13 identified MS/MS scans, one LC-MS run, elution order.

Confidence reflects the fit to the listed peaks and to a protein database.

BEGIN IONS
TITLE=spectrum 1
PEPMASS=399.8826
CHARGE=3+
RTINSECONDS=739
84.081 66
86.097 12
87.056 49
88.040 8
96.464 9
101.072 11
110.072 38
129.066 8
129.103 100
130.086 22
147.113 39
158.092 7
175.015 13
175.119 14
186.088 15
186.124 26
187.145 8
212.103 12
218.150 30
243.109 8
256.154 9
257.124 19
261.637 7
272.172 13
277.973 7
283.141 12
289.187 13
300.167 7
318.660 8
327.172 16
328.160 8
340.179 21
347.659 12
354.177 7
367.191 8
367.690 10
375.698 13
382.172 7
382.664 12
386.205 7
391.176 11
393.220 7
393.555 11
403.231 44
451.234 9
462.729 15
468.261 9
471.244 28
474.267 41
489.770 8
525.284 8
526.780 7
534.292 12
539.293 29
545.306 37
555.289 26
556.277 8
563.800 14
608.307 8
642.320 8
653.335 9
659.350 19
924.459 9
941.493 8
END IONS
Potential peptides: {"AGKPNANAANAAK": "very high"}
What each peak is: 147.113 = y1 | 218.150 = y2 | 289.187 = y3 | 403.231 = y4 | 474.267 = y5 | 545.306 = y6 | 659.350 = y7 | 941.493 = y10 | 471.244 = y10++ | 563.800 = y12++ | 129.066 = b2 | 468.261 = b5 | 539.293 = b6 | 653.335 = b7 | 327.172 = b7++ | 129.103 = y1-H2O | 130.086 = y1-NH3 | 386.205 = y4-NH3 | 642.320 = y7-NH3 | 924.459 = y10-NH3 | 462.729 = y10-NH3++ | 526.780 = y11-NH3++ | 555.289 = y12-NH3++ | 451.234 = b5-NH3 | 261.637 = b6-NH3++ | 318.660 = b7-NH3++ | 354.177 = b8-NH3++ | 101.072 = a2 | 158.092 = int(NA-CO) | 186.088 = int(NA) | 186.124 = int(GK) | 212.103 = int(PN) | 257.124 = int(ANA) | 283.141 = int(PNA) | 328.160 = int(ANAA) | 84.081 = K-NH3 immonium | 87.056 = N immonium

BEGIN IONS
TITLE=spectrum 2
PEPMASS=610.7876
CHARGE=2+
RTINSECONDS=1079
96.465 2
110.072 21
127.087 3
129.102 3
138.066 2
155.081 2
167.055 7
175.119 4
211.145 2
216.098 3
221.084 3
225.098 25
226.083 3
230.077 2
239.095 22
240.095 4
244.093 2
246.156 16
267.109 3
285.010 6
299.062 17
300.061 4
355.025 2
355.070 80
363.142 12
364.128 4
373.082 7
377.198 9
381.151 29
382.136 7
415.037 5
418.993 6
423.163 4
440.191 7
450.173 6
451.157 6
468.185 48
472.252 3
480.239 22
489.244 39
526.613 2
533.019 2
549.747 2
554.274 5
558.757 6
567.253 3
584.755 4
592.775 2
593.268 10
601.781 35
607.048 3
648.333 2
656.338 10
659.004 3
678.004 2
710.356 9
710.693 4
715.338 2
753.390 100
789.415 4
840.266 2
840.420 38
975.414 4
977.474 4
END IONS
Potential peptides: {"NEHSPPSPEAR": "very high"}
What each peak is: 175.119 = y1 | 246.156 = y2 | 472.252 = y4 | 656.338 = y6 | 753.390 = y7 | 377.198 = y7++ | 840.420 = y8 | 977.474 = y9 | 489.244 = y9++ | 244.093 = b2 | 381.151 = b3 | 468.185 = b4 | 975.414 = b9 | 480.239 = y9-H2O++ | 226.083 = b2-H2O | 363.142 = b3-H2O | 364.128 = b3-NH3 | 450.173 = b4-H2O | 451.157 = b4-NH3 | 216.098 = a2 | 440.191 = a4 | 601.781 = prec-H2O++ | 225.098 = int(HS) | 267.109 = int(EH) | 110.072 = H immonium

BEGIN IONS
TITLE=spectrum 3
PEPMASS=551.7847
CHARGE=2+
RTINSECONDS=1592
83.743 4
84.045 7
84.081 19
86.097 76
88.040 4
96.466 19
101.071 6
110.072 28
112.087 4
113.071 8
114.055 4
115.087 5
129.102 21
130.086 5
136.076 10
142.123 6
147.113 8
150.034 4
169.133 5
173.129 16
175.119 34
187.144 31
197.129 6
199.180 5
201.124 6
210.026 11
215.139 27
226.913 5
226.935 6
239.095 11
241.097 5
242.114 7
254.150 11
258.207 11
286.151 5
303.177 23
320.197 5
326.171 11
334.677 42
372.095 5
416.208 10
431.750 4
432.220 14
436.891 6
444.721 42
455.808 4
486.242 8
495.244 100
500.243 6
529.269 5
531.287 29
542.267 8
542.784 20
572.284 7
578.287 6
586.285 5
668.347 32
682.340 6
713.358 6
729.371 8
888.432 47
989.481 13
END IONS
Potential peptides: {"ITGYHVEQR": "very high"}
What each peak is: 175.119 = y1 | 303.177 = y2 | 432.220 = y3 | 531.287 = y4 | 668.347 = y5 | 334.677 = y5++ | 416.208 = y6++ | 888.432 = y7 | 444.721 = y7++ | 989.481 = y8 | 495.244 = y8++ | 215.139 = b2 | 572.284 = b5 | 286.151 = y2-NH3 | 486.242 = y8-H2O++ | 197.129 = b2-H2O | 254.150 = b3-H2O | 187.144 = a2 | 542.784 = prec-H2O++ | 84.045 = E-H2O immonium | 86.097 = L/I immonium | 101.071 = Q immonium | 110.072 = H immonium | 112.087 = R-NH3 immonium | 136.076 = Y immonium

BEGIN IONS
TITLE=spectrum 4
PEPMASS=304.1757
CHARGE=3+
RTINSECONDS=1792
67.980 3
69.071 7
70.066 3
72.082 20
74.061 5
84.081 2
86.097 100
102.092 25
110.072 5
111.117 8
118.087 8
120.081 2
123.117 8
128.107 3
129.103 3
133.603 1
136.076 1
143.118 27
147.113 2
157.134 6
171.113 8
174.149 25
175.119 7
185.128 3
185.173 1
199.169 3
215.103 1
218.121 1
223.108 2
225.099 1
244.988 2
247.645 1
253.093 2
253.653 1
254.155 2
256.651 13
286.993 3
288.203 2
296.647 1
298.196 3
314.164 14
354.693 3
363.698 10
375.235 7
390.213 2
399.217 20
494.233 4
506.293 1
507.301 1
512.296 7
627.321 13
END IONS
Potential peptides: {"IAVDHSIR": "very high"}
What each peak is: 175.119 = y1 | 288.203 = y2 | 375.235 = y3 | 512.296 = y4 | 256.651 = y4++ | 627.321 = y5 | 314.164 = y5++ | 363.698 = y6++ | 185.128 = b2 | 247.645 = y4-H2O++ | 354.693 = y6-H2O++ | 390.213 = y7-H2O++ | 157.134 = a2 | 143.118 = int(AV-CO) | 171.113 = int(AV) | 215.103 = int(VD) | 225.099 = int(HS) | 253.093 = int(DH) | 72.082 = V immonium | 86.097 = L/I immonium | 110.072 = H immonium

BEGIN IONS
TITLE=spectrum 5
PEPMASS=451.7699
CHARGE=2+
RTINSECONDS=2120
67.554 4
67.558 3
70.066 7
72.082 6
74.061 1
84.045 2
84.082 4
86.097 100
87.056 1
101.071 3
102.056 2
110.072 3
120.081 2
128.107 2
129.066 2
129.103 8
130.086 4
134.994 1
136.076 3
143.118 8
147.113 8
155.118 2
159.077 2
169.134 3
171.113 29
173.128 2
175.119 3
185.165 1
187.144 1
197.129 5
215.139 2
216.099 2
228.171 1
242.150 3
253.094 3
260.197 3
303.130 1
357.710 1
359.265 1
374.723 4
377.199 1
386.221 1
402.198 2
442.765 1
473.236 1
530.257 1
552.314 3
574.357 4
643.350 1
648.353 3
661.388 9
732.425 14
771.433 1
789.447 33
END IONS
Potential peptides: {"LGASSQVIK": "very high"}
What each peak is: 147.113 = y1 | 260.197 = y2 | 359.265 = y3 | 574.357 = y5 | 661.388 = y6 | 732.425 = y7 | 789.447 = y8 | 171.113 = b2 | 242.150 = b3 | 129.103 = y1-H2O | 130.086 = y1-NH3 | 357.710 = y7-H2O++ | 771.433 = y8-H2O | 386.221 = y8-H2O++ | 143.118 = a2 | 442.765 = prec-H2O++ | 129.066 = int(GA) | 159.077 = int(AS) | 216.099 = int(SQ) | 303.130 = int(SSQ) | 402.198 = int(SSQV) | 72.082 = V immonium | 84.045 = Q-NH3 immonium | 84.082 = K-NH3 immonium | 86.097 = L/I immonium | 101.071 = Q immonium

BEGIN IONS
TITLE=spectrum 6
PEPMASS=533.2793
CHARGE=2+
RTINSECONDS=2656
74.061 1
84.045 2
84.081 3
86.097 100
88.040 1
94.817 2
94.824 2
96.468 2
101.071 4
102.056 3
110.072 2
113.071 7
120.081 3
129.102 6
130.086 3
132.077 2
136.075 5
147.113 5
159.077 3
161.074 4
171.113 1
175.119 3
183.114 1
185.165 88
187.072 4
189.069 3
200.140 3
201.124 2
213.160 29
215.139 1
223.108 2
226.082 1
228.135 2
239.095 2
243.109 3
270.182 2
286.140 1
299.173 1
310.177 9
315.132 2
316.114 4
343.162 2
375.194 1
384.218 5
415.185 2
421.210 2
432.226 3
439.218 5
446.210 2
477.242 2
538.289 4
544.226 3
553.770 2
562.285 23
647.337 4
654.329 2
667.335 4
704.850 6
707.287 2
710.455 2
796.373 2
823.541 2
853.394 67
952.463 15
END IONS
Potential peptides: {"IVGEEVEYK": "very high"}
What each peak is: 147.113 = y1 | 310.177 = y2 | 439.218 = y3 | 538.289 = y4 | 667.335 = y5 | 796.373 = y6 | 853.394 = y7 | 952.463 = y8 | 213.160 = b2 | 270.182 = b3 | 129.102 = y1-H2O | 130.086 = y1-NH3 | 421.210 = y3-H2O | 185.165 = a2 | 159.077 = int(GE-CO) | 187.072 = int(GE) | 286.140 = int(VGE) | 316.114 = int(GEE) | 415.185 = int(VGEE) | 84.045 = E-H2O immonium | 84.081 = K-NH3 immonium | 86.097 = L/I immonium | 102.056 = E immonium | 136.075 = Y immonium

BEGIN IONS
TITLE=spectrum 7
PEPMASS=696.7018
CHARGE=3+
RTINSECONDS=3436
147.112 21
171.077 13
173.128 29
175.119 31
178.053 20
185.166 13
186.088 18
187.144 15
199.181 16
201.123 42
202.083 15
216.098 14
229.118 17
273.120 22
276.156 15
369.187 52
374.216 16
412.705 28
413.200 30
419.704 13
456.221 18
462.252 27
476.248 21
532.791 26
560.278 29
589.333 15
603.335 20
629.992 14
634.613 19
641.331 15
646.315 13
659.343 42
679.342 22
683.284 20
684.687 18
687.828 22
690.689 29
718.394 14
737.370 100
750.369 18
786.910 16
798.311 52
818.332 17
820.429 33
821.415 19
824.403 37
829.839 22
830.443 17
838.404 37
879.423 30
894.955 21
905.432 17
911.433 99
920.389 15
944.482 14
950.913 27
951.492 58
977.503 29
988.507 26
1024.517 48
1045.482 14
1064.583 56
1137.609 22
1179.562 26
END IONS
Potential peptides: {"LSVESHNAILLSSPEHAQR": "very high"}
What each peak is: 175.119 = y1 | 374.216 = y3 | 737.370 = y6 | 369.187 = y6++ | 824.403 = y7 | 412.705 = y7++ | 911.433 = y8 | 456.221 = y8++ | 1024.517 = y9 | 1137.609 = y10 | 718.394 = y13++ | 786.910 = y14++ | 894.955 = y16++ | 944.482 = y17++ | 629.992 = y17+++ | 201.123 = b2 | 838.404 = b8 | 419.704 = b8++ | 951.492 = b9 | 476.248 = b9++ | 1064.583 = b10 | 532.791 = b10++ | 589.333 = b11++ | 173.128 = a2 | 690.689 = prec-H2O+++ | 186.088 = int(NA) | 229.118 = int(VE)

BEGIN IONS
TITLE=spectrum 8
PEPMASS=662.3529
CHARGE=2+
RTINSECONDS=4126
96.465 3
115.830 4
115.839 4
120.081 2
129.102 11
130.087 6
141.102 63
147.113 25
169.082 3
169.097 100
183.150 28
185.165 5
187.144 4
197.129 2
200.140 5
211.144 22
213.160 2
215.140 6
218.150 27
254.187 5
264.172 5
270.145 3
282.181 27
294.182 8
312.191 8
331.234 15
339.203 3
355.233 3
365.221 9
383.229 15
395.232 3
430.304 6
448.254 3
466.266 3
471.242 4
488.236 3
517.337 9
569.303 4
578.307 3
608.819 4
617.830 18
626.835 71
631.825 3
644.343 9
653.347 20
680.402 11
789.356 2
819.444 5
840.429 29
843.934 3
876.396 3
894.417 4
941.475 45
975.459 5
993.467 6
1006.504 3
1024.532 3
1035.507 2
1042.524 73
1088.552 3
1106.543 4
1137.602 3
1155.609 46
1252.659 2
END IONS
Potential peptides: {"APLTTC(cam)YSVLAK": "very high"}
What each peak is: 147.113 = y1 | 218.150 = y2 | 331.234 = y3 | 430.304 = y4 | 517.337 = y5 | 680.402 = y6 | 840.429 = y7 | 941.475 = y8 | 471.242 = y8++ | 1042.524 = y9 | 1155.609 = y10 | 578.307 = y10++ | 1252.659 = y11 | 626.835 = y11++ | 169.097 = b2 | 282.181 = b3 | 383.229 = b4 | 993.467 = b9 | 129.102 = y1-H2O | 130.087 = y1-NH3 | 200.140 = y2-H2O | 1137.602 = y10-H2O | 569.303 = y10-H2O++ | 617.830 = y11-H2O++ | 264.172 = b3-H2O | 365.221 = b4-H2O | 466.266 = b5-H2O | 789.356 = b7-H2O | 876.396 = b8-H2O | 975.459 = b9-H2O | 1088.552 = b10-H2O | 141.102 = a2 | 254.187 = a3 | 355.233 = a4 | 653.347 = prec-H2O++ | 183.150 = int(PL-CO) | 185.165 = int(VL-CO) | 187.144 = int(LT-CO) | 197.129 = int(LT-H2O) | 211.144 = int(PL) | 213.160 = int(VL) | 215.140 = int(LT) | 294.182 = int(PLT-H2O) | 312.191 = int(PLT)

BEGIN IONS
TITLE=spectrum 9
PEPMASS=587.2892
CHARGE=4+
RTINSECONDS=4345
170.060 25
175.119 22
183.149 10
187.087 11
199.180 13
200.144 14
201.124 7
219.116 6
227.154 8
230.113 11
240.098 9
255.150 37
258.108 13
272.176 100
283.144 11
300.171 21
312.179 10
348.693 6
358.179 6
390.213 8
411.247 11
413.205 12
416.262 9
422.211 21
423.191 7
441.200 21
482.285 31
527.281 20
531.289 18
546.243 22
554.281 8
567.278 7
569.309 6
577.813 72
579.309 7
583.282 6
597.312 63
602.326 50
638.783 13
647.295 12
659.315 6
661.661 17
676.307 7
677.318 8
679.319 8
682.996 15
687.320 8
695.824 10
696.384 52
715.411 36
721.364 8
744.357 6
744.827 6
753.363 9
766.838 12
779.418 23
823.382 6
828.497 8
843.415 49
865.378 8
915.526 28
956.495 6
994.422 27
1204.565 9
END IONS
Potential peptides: {"WIADQNLHADEPIM(ox)VDAVHR": "very high"}
What each peak is: 175.119 = y1 | 312.179 = y2 | 411.247 = y3 | 482.285 = y4 | 597.312 = y5 | 696.384 = y6 | 348.693 = y6++ | 843.415 = y7 | 422.211 = y7++ | 956.495 = y8 | 527.281 = y9++ | 753.363 = y13++ | 659.315 = y17+++ | 682.996 = y18+++ | 300.171 = b2 | 647.295 = b11++ | 695.824 = b12++ | 779.418 = y7-CH4SO | 390.213 = y7-CH4SO++ | 413.205 = y7-H2O++ | 583.282 = y10-NH3++ | 721.364 = y13-CH4SO++ | 744.357 = y13-H2O++ | 638.783 = b11-NH3++ | 272.176 = a2 | 358.179 = int(PIM(ox))

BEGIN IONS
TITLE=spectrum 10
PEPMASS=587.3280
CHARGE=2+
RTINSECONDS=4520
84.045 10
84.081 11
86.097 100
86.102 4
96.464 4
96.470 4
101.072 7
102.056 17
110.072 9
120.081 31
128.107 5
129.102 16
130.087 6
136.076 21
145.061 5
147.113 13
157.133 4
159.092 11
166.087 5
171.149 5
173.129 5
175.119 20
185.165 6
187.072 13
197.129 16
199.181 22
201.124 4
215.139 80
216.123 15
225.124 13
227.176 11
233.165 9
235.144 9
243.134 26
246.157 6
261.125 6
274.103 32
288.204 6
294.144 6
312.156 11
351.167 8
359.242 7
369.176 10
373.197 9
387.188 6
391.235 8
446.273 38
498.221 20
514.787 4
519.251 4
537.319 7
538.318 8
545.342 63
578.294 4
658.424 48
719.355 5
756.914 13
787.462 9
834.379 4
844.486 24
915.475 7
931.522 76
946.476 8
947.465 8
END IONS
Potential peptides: {"ELSGEIVSAIR": "very high"}
What each peak is: 175.119 = y1 | 288.204 = y2 | 359.242 = y3 | 446.273 = y4 | 545.342 = y5 | 658.424 = y6 | 787.462 = y7 | 844.486 = y8 | 931.522 = y9 | 243.134 = b2 | 387.188 = b4 | 225.124 = b2-H2O | 312.156 = b3-H2O | 369.176 = b4-H2O | 498.221 = b5-H2O | 102.056 = a1 | 215.139 = a2 | 145.061 = int(SG) | 173.129 = int(LS-CO) | 187.072 = int(GE) | 201.124 = int(LS) | 274.103 = int(SGE) | 84.045 = E-H2O immonium | 86.097 = L/I immonium

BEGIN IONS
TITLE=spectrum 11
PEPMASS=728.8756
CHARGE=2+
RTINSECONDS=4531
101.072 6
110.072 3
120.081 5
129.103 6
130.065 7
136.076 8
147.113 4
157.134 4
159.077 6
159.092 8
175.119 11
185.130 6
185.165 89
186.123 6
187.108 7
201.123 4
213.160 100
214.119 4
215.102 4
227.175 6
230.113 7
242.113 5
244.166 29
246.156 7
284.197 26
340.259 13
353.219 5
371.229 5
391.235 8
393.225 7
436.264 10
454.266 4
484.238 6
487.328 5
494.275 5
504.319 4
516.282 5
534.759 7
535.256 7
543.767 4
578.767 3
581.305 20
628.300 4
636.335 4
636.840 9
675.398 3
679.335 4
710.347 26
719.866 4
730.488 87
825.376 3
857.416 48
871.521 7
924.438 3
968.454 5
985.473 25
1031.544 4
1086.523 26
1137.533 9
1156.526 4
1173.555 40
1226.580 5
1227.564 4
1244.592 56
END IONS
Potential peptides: {"VLASTQFESTFAR": "very high"}
What each peak is: 175.119 = y1 | 246.156 = y2 | 393.225 = y3 | 494.275 = y4 | 581.305 = y5 | 710.347 = y6 | 857.416 = y7 | 985.473 = y8 | 1086.523 = y9 | 543.767 = y9++ | 1173.555 = y10 | 1244.592 = y11 | 679.335 = y12++ | 213.160 = b2 | 284.197 = b3 | 371.229 = b4 | 968.454 = y8-NH3 | 484.238 = y8-H2O++ | 534.759 = y9-H2O++ | 535.256 = y9-NH3++ | 1156.526 = y10-NH3 | 578.767 = y10-NH3++ | 1226.580 = y11-H2O | 1227.564 = y11-NH3 | 353.219 = b4-H2O | 454.266 = b5-H2O | 185.165 = a2 | 719.866 = prec-H2O++ | 157.134 = int(LA-CO) | 159.077 = int(AS) | 185.130 = int(LA) | 230.113 = int(TQ) | 101.072 = Q immonium | 120.081 = F immonium

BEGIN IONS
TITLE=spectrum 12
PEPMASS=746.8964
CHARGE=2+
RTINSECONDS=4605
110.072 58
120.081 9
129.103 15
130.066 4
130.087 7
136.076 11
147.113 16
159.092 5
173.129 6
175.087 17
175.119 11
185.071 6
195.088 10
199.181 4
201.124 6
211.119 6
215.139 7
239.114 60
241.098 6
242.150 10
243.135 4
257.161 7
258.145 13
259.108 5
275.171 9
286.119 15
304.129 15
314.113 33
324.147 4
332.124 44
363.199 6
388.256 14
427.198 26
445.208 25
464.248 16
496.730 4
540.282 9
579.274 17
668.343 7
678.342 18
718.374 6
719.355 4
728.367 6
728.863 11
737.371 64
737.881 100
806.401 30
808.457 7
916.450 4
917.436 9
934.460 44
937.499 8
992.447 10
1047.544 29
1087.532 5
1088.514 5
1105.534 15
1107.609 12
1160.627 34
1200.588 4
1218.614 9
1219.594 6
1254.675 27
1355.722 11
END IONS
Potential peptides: {"HTFGLESYGILQK": "very high"}
What each peak is: 147.113 = y1 | 275.171 = y2 | 388.256 = y3 | 808.457 = y7 | 937.499 = y8 | 1107.609 = y10 | 1254.675 = y11 | 1355.722 = y12 | 239.114 = b2 | 992.447 = b9 | 496.730 = b9++ | 1105.534 = b10 | 1218.614 = b11 | 129.103 = y1-H2O | 130.087 = y1-NH3 | 257.161 = y2-H2O | 258.145 = y2-NH3 | 211.119 = a2 | 215.139 = int(LE-CO) | 242.150 = int(LQ) | 243.135 = int(LE) | 110.072 = H immonium | 120.081 = F immonium | 136.076 = Y immonium

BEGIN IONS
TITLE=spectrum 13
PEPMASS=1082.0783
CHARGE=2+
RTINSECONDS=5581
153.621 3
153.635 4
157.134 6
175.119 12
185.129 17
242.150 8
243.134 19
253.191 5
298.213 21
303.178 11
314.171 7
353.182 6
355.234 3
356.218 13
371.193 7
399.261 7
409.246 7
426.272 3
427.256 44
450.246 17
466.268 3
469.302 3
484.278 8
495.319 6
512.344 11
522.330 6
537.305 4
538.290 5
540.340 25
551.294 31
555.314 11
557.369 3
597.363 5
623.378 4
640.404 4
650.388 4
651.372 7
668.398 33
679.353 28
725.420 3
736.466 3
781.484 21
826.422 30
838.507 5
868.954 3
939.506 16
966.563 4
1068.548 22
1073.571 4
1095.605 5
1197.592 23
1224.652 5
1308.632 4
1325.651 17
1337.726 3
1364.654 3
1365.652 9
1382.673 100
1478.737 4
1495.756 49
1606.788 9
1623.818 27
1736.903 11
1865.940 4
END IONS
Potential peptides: {"ALLELQLGQEELFQTFQR": "very high"}
What each peak is: 175.119 = y1 | 303.178 = y2 | 450.246 = y3 | 551.294 = y4 | 679.353 = y5 | 826.422 = y6 | 939.506 = y7 | 1068.548 = y8 | 1197.592 = y9 | 1325.651 = y10 | 1382.673 = y11 | 1495.756 = y12 | 1623.818 = y13 | 1736.903 = y14 | 868.954 = y14++ | 1865.940 = y15 | 185.129 = b2 | 298.213 = b3 | 427.256 = b4 | 540.340 = b5 | 668.398 = b6 | 781.484 = b7 | 838.507 = b8 | 966.563 = b9 | 1095.605 = b10 | 1224.652 = b11 | 1337.726 = b12 | 1308.632 = y10-NH3 | 1364.654 = y11-H2O | 1365.652 = y11-NH3 | 1478.737 = y12-NH3 | 1606.788 = y13-NH3 | 409.246 = b4-H2O | 522.330 = b5-H2O | 650.388 = b6-H2O | 651.372 = b6-NH3 | 157.134 = a2 | 399.261 = a4 | 512.344 = a5 | 640.404 = a6 | 1073.571 = prec-NH3++ | 242.150 = int(LQ) | 243.134 = int(LE) | 353.182 = int(ELQ-H2O) | 355.234 = int(LQL) | 356.218 = int(LLE) | 371.193 = int(ELQ) | 469.302 = int(LLEL) | 484.278 = int(LELQ)

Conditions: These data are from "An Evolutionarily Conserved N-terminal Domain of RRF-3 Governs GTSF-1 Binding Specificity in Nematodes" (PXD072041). Species listed for the study: Caenorhabditis briggsae and Pristionchus pacificus. Sample details: material: whole animals (gravid adults); genotype: wild type; treatment: IgG control (rabbit IgG); time: adult; extract: immunoprecipitation. The proteins had been digested by trypsin. Data were collected with HCD fragmentation on Q Exactive Plus.